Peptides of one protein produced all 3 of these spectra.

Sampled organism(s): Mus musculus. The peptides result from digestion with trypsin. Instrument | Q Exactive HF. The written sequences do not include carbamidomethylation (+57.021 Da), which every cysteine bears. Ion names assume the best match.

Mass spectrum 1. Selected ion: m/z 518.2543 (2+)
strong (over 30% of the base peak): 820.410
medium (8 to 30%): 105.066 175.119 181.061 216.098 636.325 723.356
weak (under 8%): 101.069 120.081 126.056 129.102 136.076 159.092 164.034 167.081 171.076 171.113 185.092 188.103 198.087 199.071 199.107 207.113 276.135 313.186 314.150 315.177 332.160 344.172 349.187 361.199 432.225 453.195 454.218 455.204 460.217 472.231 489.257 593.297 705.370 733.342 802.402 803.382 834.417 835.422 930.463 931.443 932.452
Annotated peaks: imm F = 120.081, imm W = 159.092, int(PS-H2O) = 167.081, y1 = 175.119, int(PS) = 185.092, a2 = 188.103, b2-H2O = 198.087, b2-NH3 = 199.071, b2 = 216.098, int(FQ) = 276.135, int(PSF-H2O) = 314.150, int(PSF) = 332.160, y2-NH3 = 344.172, y2 = 361.199, int(QPSF) = 460.217, y3-NH3 = 472.231, y3 = 489.257, y4 = 636.325, y5 = 723.356, y6-H2O = 802.402, y6-NH3 = 803.382, y6 = 820.410, y7-H2O = 930.463, y7-NH3 = 931.443
Putative peptide: SQPSFQWR (prob. 0.99)

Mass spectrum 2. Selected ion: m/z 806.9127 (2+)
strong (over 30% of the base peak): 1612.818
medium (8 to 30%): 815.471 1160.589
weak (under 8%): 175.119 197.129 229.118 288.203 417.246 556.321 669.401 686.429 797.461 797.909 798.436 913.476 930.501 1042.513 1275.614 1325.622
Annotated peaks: y1 = 175.119, a2 = 197.129, y2 = 288.203, y3 = 417.246, y4-NH3 = 556.321, y5-NH3 = 669.401, y5 = 686.429, y6-H2O = 797.461, parent-H2O++ = 797.909, y6 = 815.471, y7-NH3 = 913.476, y7 = 930.501, y8-NH3 = 1042.513, y9 = 1160.589, y10 = 1275.614, b11 = 1325.622, parent = 1612.818
Putative peptide: (-17.03)-QILDTEDELRELR (prob. 0.99)

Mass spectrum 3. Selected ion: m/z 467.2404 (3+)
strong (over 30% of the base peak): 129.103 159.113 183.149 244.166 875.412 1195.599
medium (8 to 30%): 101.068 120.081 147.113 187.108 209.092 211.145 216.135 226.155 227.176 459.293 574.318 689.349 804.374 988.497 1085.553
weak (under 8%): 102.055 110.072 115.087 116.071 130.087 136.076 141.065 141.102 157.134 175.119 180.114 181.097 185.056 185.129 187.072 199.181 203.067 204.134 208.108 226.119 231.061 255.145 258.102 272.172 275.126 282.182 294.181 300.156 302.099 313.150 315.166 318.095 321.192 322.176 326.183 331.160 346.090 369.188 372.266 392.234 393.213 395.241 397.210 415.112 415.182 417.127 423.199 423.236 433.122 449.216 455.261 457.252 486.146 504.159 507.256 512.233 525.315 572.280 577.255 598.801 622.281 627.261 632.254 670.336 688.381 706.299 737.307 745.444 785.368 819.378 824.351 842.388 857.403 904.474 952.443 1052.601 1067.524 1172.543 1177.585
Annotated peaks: y1-H2O = 129.103, y1-NH3 = 130.087, y1 = 147.113, int(LA-CO) = 157.134, a2 = 159.113, int(PL-CO) = 183.149, int(DS-H2O) = 185.056, int(LA) = 185.129, int(AD) = 187.072, b2 = 187.108, int(DS) = 203.067, int(PL) = 211.145, int(SK) = 216.135, int(QP) = 226.119, y2-H2O = 226.155, int(DD) = 231.061, y2 = 244.166, int(PLA) = 282.182, int(LAD) = 300.156, int(ADD) = 302.099, int(DSK-H2O) = 313.150, b3 = 315.166, int(DDS) = 318.095, int(DSK) = 331.160, int(DDD) = 346.090, int(PLAD) = 397.210, int(LADD) = 415.182, int(ADDD) = 417.127, int(DDDS) = 433.122, y4 = 459.293, int(PLADD) = 512.233, y5 = 574.318, int(PLADDD) = 627.261, y6 = 689.349, y7 = 804.374, y8-H2O = 857.403, y8 = 875.412, y9 = 988.497, y10 = 1085.553, y11-H2O = 1195.599
Putative peptide: SVQPLADDDSKPK (prob. 0.99)

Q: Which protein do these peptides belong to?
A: Dual specificity calcium/calmodulin-dependent 3',5'-cyclic nucleotide phosphodiesterase 1B (Pde1b, Q01065).

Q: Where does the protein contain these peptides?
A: QILDTEDELRELR (76-88), SVQPLADDDSKPK (442-454), SQPSFQWR (455-462).

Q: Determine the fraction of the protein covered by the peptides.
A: Of 535 residues, they cover 34 (6%).